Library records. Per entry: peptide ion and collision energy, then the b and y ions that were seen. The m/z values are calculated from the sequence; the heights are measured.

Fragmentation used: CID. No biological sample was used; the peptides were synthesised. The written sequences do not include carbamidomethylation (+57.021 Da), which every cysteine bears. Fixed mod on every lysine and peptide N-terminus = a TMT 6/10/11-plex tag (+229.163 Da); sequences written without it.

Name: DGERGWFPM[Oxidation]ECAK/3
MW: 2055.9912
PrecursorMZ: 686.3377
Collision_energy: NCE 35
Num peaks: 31
304.175 4 y3^2+
344.185 23 b4^2+
345.197 35 b1
372.696 8 b5^2+
376.276 38 y1
402.219 4 b2
442.214 4 y5^2+
447.313 44 y2
465.735 25 b6^2+
490.741 62 y6^2+
531.261 31 b3
539.269 83 b7^2+
564.275 12 y7^2+
587.796 15 b8^2+
607.344 100 y3
657.315 4 y8^2+
661.313 15 b9^2+
725.835 44 b10^2+
736.386 58 y4
744.384 4 b5
763.876 33 y10^2+
805.850 12 b11^2+
828.397 4 y11^2+
841.369 12 b12^2+
856.908 60 y12^2+
883.422 17 y5
930.463 12 b6
980.474 31 y6
1077.531 44 b7
1127.543 4 y7
1370.643 4 y9

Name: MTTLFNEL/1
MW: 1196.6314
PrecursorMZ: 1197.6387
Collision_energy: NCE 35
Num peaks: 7
361.211 4 b1
462.258 10 b2
563.306 25 b3
676.390 53 b4
823.459 53 b5
937.501 48 b6
1066.544 100 b7

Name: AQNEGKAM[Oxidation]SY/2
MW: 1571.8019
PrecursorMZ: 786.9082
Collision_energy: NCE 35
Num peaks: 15
301.207 25 b1
429.266 25 b2
515.757 6 y7^2+
543.819 100 b6^2+
579.338 94 b7^2+
652.855 44 b8^2+
672.351 88 b4
696.371 38 b9^2+
729.373 6 b5
901.465 50 y6
1030.508 12 y7
1086.631 6 b6
1144.551 12 y8
1157.668 6 b7
1272.609 12 y9

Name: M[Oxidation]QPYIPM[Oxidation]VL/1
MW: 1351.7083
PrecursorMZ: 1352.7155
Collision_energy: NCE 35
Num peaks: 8
475.258 3 y4
505.264 6 b2
765.380 12 b4
848.459 5 y7
878.464 100 b5
976.517 2 y8
1122.552 3 b7
1221.621 18 b8

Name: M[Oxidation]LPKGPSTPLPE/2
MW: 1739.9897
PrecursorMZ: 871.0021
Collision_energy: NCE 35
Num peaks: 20
245.113 1 y2
377.206 4 b1
455.250 3 y4
490.290 5 b2
556.298 2 y5
593.357 3 b7^2+
626.361 1 y10^2+
643.881 16 b8^2+
682.903 1 y11^2+
692.407 2 b9^2+
740.383 6 y7
748.949 100 b10^2+
797.404 7 y8
944.600 3 b4
1001.622 3 b5
1185.707 1 b7
1251.715 10 y10
1286.754 8 b8
1364.799 2 y11
1496.891 2 b10

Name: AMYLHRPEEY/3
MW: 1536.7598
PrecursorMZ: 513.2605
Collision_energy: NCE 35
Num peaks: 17
182.081 9 y1
301.207 1 b1
311.124 2 y2
415.693 22 y6^2+
423.231 11 b5^2+
432.248 11 b2
472.235 4 y7^2+
501.281 39 b6^2+
537.219 10 y4
549.808 1 b7^2+
595.311 23 b3
614.329 26 b8^2+
678.850 100 b9^2+
693.320 16 y5
708.395 19 b4
830.379 17 y6
845.454 1 b5

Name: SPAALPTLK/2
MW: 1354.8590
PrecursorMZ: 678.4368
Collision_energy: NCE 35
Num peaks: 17
317.202 33 b1
344.234 2 y4^2+
376.276 26 y1
485.292 12 b3
489.360 10 y2
520.339 5 y8^2+
556.329 54 b4
590.407 5 y3
669.413 78 b5
687.460 100 y4
766.466 2 b6
800.544 22 y5
867.514 5 b7
871.581 11 y6
942.619 3 y7
980.598 9 b8
1039.671 67 y8

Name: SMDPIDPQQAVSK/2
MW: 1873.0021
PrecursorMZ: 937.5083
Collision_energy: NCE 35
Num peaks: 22
317.202 2 b1
376.276 5 y1
448.243 4 b2
463.308 9 y2
562.376 6 y3
563.270 65 b3
633.413 4 y4
660.322 2 b4
761.472 4 y5
773.406 6 b5
888.433 83 b6
889.530 24 y6
985.486 4 b7
986.583 100 y7
1101.610 8 y8
1113.545 1 b8
1241.603 1 b9
1311.747 50 y10
1312.641 25 b10
1411.709 2 b11
1426.774 2 y11
1498.741 1 b12

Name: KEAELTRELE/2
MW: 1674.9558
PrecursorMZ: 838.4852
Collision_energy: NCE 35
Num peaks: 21
445.235 3 y7^2+
480.753 1 y8^2+
515.321 8 b5^2+
545.275 2 y9^2+
546.288 6 y4
565.845 13 b6^2+
587.428 25 b1
643.895 46 b7^2+
647.336 8 y5
708.417 100 b8^2+
716.471 37 b2
760.420 79 y6
764.959 95 b9^2+
787.508 11 b3
889.463 7 y7
916.550 48 b4
960.500 36 y8
1029.635 12 b5
1089.542 18 y9
1130.682 8 b6
1286.783 1 b7

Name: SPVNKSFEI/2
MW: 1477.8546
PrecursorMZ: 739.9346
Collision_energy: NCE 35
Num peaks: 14
317.202 20 b1
483.777 1 y6^2+
492.816 15 b5^2+
513.323 6 b3
536.332 19 b6^2+
581.837 7 y8^2+
609.866 29 b7^2+
627.366 11 b4
674.387 100 b8^2+
852.503 6 y5
966.546 11 y6
984.624 1 b5
1065.614 2 y7
1162.667 52 y8

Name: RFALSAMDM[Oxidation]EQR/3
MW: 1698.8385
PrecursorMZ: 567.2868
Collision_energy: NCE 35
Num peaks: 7
303.178 42 y2
438.269 8 b6^2+
503.789 17 b7^2+
579.255 17 y4
634.820 8 b9^2+
699.341 100 b10^2+
763.371 17 b11^2+

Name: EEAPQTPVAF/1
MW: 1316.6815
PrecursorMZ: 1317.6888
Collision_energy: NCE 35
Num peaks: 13
433.245 4 y4
488.255 30 b2
534.292 2 y5
559.292 56 b3
656.345 5 b4
759.404 23 y7
784.404 38 b5
830.441 8 y8
885.452 100 b6
959.483 1 y9
982.504 4 b7
1081.573 54 b8
1152.610 80 b9